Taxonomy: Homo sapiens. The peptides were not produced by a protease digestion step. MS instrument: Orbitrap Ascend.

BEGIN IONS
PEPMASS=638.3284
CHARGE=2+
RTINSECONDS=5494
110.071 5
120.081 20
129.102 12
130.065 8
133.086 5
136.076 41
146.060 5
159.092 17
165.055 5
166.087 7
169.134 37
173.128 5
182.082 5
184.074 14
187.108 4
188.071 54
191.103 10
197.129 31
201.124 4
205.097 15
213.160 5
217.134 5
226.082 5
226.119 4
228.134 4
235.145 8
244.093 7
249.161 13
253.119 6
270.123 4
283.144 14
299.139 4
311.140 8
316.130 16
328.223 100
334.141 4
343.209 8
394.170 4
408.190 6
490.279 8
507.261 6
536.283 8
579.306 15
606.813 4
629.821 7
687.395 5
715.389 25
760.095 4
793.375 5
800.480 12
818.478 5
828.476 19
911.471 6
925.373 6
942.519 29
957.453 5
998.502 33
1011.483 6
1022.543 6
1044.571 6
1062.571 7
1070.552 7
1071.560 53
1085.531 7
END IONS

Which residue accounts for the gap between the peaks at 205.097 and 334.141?
The peaks are 129.044 apart, matching glutamate (E) with residue mass 129.043.

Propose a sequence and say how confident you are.
VSRFPQLNEW
How sure: near certain, 99%

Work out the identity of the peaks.
- 120.08: imm. F
- 159.09: imm. W
- 187.11: b_2+
- 205.10: y_1+
- 316.13: y_2-H2O+
- 334.14: y_2+
- 343.21: b_3+
- 490.28: b_4+
- 536.28: b_9++
- 629.82: prec-NH3++
- 687.40: a_6+
- 715.39: b_6+
- 800.48: a_7+
- 828.48: b_7+
- 942.52: b_8+
- 1071.56: b_9+